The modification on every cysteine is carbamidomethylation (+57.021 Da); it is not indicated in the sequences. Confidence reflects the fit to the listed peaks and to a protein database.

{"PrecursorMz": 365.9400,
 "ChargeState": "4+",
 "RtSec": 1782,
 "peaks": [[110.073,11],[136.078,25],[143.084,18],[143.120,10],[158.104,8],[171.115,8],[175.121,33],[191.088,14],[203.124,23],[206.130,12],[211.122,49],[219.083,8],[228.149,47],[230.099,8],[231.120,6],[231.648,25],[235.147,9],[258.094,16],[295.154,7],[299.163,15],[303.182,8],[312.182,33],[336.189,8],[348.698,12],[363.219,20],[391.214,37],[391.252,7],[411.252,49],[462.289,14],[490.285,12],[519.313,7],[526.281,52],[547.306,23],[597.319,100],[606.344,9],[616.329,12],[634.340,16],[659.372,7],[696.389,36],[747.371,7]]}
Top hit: ARYVGSMVADVHR
Conf.: 90%
Modifications: none
Calculated mass: 1459.7354 Da
Share of listed intensity explained: 86%
Precursor neutral mass: 1459.731 Da
Residues whose order the peaks leave open: A1-R2
Assigned peaks:
| m/z | ion |
|---|---|
| 175.12 | y1 |
| 312.18 | y2 |
| 411.25 | y3 |
| 206.13 | y3^2 |
| 526.28 | y4 |
| 597.32 | y5 |
| 299.16 | y5^2 |
| 696.39 | y6 |
| 348.70 | y6^2 |
| 228.15 | b2 |
| 391.21 | b3 |
| 490.29 | b4 |
| 547.31 | b5 |
| 634.34 | b6 |
| 295.15 | y2-17 |
| 211.12 | b2-17 |
| 616.33 | b6-18 |
| 747.37 | b7-18 |
| 363.22 | a3 |
| 462.29 | a4 |
| 519.31 | a5 |
| 606.34 | a6 |
| 143.12 | int. VA-28 |
| 171.12 | int. VA |
| 191.09 | int. SM-28 |
| 203.12 | int. MV-28 |
| 219.08 | int. SM |
| 231.12 | int. MV |
| 110.07 | immonium H |
| 136.08 | immonium Y |

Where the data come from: In terms of species, the sample is from Homo sapiens. The data were collected using HCD fragmentation.